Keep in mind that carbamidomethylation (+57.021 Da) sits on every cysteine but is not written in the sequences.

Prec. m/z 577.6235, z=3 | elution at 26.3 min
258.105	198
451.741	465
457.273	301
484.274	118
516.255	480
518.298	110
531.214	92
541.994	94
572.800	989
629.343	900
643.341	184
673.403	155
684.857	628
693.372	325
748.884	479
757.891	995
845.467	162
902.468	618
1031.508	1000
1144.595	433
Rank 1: SEEQLLEGGDRELQK
Estimated confidence: firm, 99%
Calculated monoisotopic mass: 1729.8483 Da | Explained intensity: 87% | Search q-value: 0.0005 | Order taken from the database: S1-E2, G8-D10, R11-K15
Annotation:
451.741,y8++
484.274,internal EQLL
516.255,y9++
572.800,y10++
629.343,y11++
673.403,y5
684.857,y12-NH3++
693.372,y12++
748.884,y13-H2O++
757.891,y13++
902.468,y8
1031.508,y9
1144.595,y10

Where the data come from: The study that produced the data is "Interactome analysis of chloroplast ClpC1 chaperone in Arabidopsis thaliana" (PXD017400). The sample material stems from Arabidopsis thaliana. Sample conditions: material: rosette leaf, StrepTactin affinity eluate. Digestion was done with trypsin. Mass spectrometer used: Q Exactive.